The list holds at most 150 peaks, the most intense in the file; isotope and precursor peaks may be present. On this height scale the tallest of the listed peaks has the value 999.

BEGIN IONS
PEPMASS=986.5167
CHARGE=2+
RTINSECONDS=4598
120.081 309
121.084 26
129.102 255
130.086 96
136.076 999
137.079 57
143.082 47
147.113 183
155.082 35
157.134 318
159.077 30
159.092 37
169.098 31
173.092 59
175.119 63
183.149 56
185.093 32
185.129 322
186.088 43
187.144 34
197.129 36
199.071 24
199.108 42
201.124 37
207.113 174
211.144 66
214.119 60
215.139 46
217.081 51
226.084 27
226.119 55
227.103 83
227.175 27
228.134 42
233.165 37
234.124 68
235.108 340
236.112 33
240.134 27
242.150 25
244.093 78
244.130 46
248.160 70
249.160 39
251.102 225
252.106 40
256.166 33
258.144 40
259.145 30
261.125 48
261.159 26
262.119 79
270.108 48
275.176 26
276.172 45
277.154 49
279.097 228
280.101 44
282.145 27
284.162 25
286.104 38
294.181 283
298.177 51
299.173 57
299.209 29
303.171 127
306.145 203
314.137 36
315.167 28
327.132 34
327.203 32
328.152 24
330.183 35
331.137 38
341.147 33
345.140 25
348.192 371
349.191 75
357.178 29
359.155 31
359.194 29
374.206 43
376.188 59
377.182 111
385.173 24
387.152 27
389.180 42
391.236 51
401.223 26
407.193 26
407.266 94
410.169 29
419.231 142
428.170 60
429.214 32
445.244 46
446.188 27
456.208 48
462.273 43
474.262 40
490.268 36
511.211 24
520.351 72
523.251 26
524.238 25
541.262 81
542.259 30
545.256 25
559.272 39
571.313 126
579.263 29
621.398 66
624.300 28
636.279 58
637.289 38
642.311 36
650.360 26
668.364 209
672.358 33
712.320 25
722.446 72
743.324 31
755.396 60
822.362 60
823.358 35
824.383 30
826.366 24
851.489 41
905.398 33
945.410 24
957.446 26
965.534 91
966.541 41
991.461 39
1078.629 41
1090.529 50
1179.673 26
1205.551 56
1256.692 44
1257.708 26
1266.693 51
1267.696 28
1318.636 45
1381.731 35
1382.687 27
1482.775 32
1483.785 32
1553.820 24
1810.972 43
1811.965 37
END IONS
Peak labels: 147.11 is y1+ +K | 294.18 is y2+ +F | 407.27 is y3+ +I | 520.35 is y4+ +L | 621.40 is y5+ +T | 722.45 is y6+ +T | 851.49 is y7+ +E | 965.53 is y8+ +N | 1179.67 is y10+ +TI | 1266.69 is y11+ +S | 1381.73 is y12+ +D | 1482.78 is y13+ +T | 1553.82 is y14+ +A | 185.13 is b2+ +AI | 348.19 is b3+ +Y | 419.23 is b4+ +A | 490.27 is b5+ +A | 129.10 is y1-H2O+ | 130.09 is y1-NH3+ | 276.17 is y2-H2O+ | 277.15 is y2-NH3+ | 330.18 is b3-H2O+ | 401.22 is b4-H2O+ | 157.13 is a2+ | 391.24 is a4+ | 462.27 is a5+ | 143.08 is int AA | 155.08 is int AT-H2O | 173.09 is int AT | 187.14 is int TI-CO | 197.13 is int TI-H2O | 199.07 is int TD-H2O | 207.11 is int YA-CO | 215.14 is int TI | 217.08 is int TD | 226.08 is int NE-H2O | 226.12 is int AAT-H2O | 227.18 is int LI | 228.13 is int IN | 233.17 is int IF-CO | 235.11 is int YA | 244.09 is int NE | 244.13 is int AAT | 261.16 is int IF | 306.15 is int YAA | 327.13 is int NET-H2O | 345.14 is int NET | 357.18 is int INE | 359.16 is int AATD | 407.19 is int YAAT | 446.19 is int NETT | 120.08 is immonium F | 136.08 is immonium Y | 121.08 is immonium F M+1 | 137.08 is immonium Y M+1 | 236.11 is int YA M+1 | 966.54 is y8+ M+1 | 1267.70 is y11+ M+1 | 1483.79 is y13+ M+1
Matches:
1. AIYAATDSTINETTLIFK - 99%
Mods: none
Theoretical neutral mass: 1971.0201 Da
Share of listed intensity explained: 57%
Source protein: DUF2259 domain-containing protein (TDE_1519, Q73MI9)
Residues: 112-129
Organism: Treponema denticola
Precursor neutral mass: 1971.019 Da

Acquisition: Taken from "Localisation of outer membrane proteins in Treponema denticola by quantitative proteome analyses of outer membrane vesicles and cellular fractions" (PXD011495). In terms of species, the sample is from Treponema denticola ATCC 35405. Experimental condition: strain: ATCC 35405. enzyme=trypsin. Mass spectrometer Q Exactive, fragmentation HCD.